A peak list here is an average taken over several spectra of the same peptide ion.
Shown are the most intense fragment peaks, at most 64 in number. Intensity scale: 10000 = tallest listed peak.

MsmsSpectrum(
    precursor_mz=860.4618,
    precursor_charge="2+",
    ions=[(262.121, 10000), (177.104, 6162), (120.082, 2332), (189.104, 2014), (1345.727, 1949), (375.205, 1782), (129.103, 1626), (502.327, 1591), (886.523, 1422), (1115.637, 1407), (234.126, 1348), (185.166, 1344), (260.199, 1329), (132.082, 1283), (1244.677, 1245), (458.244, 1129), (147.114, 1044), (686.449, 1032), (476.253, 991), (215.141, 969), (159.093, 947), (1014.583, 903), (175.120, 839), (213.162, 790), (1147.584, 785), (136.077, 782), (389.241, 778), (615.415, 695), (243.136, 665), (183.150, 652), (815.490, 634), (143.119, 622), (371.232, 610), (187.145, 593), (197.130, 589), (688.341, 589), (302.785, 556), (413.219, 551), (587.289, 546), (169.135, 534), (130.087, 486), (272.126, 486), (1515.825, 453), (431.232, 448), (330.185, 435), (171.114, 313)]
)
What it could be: {"(cam)-FGLTETQAEAILELK": "very high, 99%"}
Bonds covered: 14 of 14; From protein: DNA topoisomerase 4 subunit A (parC, P0AFI2); Residues: 407-421; Taxon: Escherichia coli; Order taken from the database: none
Peaks accounted for:
120.082 imm. F
129.103 y1-H2O
130.087 y1-NH3
143.119 GL-CO internal
147.114 y1
171.114 GL internal
177.104 a1
187.145 LT-CO internal
197.130 LT-H2O internal
215.141 LT internal
234.126 a2
243.136 LE internal
260.199 y2
262.121 b2
272.126 AEA internal
371.232 y3-H2O
375.205 b3
389.241 y3
458.244 b4-H2O
476.253 b4
502.327 y4
587.289 b5-H2O
615.415 y5
686.449 y6
688.341 b6-H2O
815.490 y7
886.523 y8
1014.583 y9
1115.637 y10
1244.677 y11
1345.727 y12
1515.825 y14

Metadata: Sample: Escherichia coli. Note that fragmentation was by HCD.